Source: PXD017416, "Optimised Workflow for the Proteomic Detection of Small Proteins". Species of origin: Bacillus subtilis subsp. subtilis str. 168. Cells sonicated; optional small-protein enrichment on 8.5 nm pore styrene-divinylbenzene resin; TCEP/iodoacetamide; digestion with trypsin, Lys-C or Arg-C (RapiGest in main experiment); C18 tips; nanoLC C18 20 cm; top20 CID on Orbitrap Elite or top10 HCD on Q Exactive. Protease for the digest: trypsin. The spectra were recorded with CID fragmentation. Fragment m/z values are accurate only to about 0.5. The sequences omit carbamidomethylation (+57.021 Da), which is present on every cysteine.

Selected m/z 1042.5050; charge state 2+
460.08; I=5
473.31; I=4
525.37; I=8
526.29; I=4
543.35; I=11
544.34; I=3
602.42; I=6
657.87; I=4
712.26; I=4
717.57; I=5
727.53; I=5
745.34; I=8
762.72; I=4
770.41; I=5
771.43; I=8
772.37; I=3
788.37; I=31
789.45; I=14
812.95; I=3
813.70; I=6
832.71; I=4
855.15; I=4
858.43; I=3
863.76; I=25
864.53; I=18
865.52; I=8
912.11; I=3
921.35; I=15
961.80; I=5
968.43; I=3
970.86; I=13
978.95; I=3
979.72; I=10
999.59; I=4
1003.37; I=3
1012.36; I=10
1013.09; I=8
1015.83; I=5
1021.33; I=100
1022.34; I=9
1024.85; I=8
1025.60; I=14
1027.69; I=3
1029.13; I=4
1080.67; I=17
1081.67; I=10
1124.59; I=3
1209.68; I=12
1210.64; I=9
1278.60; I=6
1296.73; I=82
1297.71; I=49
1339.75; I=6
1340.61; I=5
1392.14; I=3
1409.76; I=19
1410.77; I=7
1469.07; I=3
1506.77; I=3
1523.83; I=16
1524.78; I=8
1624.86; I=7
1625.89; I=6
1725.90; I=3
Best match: (carb)-TVDTTNISETDFDEVVKK
How sure: more likely than not
Precursor neutral mass: 2082.995 Da
Fragment annotation:
1296.73	y11
1297.71	y11 13C
788.37	b7
863.76	y15++
1409.76	y12
864.53	y7
1080.67	y9
1523.83	y13
921.35	y16++
789.45	b7 13C
970.86	y17++
1209.68	y10
543.35	b5-H2O
1081.67	y9 13C
979.72	y8
1210.64	y10 13C
1524.78	y13 13C
865.52	y7 13C
771.43	b7-NH3
1410.77	y12 13C
1624.86	y14
602.42	y5
1625.89	y14 13C
1278.60	y11-H2O
1339.75	a12
717.57	y6
770.41	b7-H2O
473.31	y4
858.43	b8-NH3
772.37	b7-NH3 13C
544.34	b5-H2O 13C
1506.77	y13-NH3
1725.90	y15
812.95	y14++